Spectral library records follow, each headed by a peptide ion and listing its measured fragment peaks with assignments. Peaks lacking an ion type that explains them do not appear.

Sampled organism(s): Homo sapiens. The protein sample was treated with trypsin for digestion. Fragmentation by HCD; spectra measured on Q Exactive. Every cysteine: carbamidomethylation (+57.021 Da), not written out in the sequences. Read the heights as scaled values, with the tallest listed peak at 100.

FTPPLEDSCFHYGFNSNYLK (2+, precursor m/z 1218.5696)
221.130 27 a2
231.114 13 b2-18
249.125 13 b2
260.200 16 y2
308.199 25 int(PPL)
423.266 21 y3
437.246 36 int(PPLE)
537.299 11 y4
552.271 61 int(PPLED)
624.345 20 y5
738.384 25 y6
885.430 12 y7
942.478 70 y8
1007.423 13 b17^2
1045.949 44 y17^2
1085.469 45 y18-18^2
1085.965 100 y18-17^2
1105.548 58 y9
1145.498 22 b19^2
1242.605 43 y10
Confidence: firm, 99%

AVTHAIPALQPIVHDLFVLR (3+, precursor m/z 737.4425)
175.121 19 y1
288.209 28 y2
310.154 12 int(THA)
409.221 10 b4
410.243 23 int(PALQ)
423.236 15 int(THAI)
450.270 13 y7^2
480.260 45 b5
499.800 15 y8^2
593.347 55 b6
604.867 25 y10^2
647.426 14 y5
660.376 19 y11-17^2
761.442 28 b8
809.495 37 y14^2
874.505 22 b9
899.523 42 y7
998.589 29 y8
1002.560 22 b10
1111.667 13 y9
1208.727 100 y10
Confidence: firm, 99%